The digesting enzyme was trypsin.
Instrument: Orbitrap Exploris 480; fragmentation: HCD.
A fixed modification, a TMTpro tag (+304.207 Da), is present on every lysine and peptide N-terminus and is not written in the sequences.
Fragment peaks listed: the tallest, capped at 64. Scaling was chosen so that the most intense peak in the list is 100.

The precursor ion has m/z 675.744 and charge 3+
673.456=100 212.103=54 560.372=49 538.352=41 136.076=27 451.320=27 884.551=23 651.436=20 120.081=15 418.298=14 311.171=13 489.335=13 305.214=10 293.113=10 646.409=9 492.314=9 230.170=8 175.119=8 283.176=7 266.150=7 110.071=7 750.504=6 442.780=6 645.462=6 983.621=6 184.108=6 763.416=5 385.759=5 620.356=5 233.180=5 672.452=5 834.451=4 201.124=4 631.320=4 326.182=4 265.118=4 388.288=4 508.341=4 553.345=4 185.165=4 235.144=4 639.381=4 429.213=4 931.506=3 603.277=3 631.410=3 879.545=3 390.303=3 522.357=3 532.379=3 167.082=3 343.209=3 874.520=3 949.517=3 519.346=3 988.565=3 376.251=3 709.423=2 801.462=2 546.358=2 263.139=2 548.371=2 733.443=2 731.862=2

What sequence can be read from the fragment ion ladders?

Precursor (3+) at m/z 675.744: neutral mass 2024.210 Da.

We read the y series from the C-terminus, starting from water plus a proton (19.018):
y1 451.320: +432.302 = K(+304.21)
y2 538.352: +87.032 = S
y3 651.436: +113.084 = L/I
y4 750.504: +99.068 = V
y5 879.545: +129.041 = E
Interval from the last y ion to the full peptide (MH+): 1145.67 = a stretch of undetermined residues

b series, read from the N-terminus, starting from a proton (1.007):
b1 418.298: +417.291 = L/I with the terminal +304.21
b2 489.335: +71.037 = A
b3 560.372: +71.037 = A
b4 673.456: +113.084 = L/I
b6 884.551: +211.095 = a gap that may be N + P (this step gives no order)
b7 983.621: +99.070 = V

Across the two ladders, b 983.621 to the complement of y 879.545: 163.06 = Y

Reading, N- to C-terminus: LAAL[gap 211.095]VYEVLSK (unresolved stretches are given as masses). L = Leu or Ile.

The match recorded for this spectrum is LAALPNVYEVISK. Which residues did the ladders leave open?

211.095 = PN (calculated 211.096)
Whole peptide: calculated 2024.217 Da, measured 2024.210.

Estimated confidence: 99%
Assigned peaks: 136.076 (imm Y), 184.108 (int(PN-28)), 201.124 (int(IS)), 212.103 (int(PN)), 235.144 (int(VY-28)), 263.139 (int(VY)), 265.118 (int(YE-28)), 293.113 (int(YE)), 305.214 (intact tag), 311.171 (int(PNV)), 390.303 (a1), 418.298 (b1), 451.320 (y1), 489.335 (b2), 532.379 (a3), 538.352 (y2), 560.372 (b3), 603.277 (int(PNVYE)), 645.462 (a4), 651.436 (y3), 673.456 (b4), 750.504 (y4), 879.545 (y5), 884.551 (b6), 983.621 (b7)